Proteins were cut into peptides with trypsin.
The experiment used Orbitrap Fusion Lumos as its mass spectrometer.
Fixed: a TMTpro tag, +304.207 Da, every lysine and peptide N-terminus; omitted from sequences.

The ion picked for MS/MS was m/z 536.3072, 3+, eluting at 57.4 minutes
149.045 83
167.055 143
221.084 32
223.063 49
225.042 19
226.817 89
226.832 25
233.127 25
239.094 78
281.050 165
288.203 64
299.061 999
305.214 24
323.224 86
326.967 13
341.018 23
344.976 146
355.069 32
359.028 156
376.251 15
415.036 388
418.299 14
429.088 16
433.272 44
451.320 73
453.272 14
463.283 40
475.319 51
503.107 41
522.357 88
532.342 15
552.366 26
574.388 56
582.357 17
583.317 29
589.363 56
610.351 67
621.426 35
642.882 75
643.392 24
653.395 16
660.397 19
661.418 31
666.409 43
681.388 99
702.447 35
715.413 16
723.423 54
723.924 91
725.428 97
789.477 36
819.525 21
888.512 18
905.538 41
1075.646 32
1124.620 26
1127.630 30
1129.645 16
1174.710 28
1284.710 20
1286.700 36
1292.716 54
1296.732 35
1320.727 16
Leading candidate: ASFAPYNTK (confidence 90%)
Chemical formula: C62[13C]14H117N13[15N]4O20
Precursor error: -0.9 ppm
Share of listed intensity explained: 10%
Backbone bonds with an ion: 7 of 8
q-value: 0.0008
Stretches of unproven order: P5-Y6
Fragment assignments: b4 = 681.388 | y1 = 451.320 | b3 = 610.351 | y3 = 666.409 | b2 = 463.283 | y2 = 552.366 | cleaved tag = 305.214 | a3 = 582.357 | a4 = 653.395 | b1 = 376.251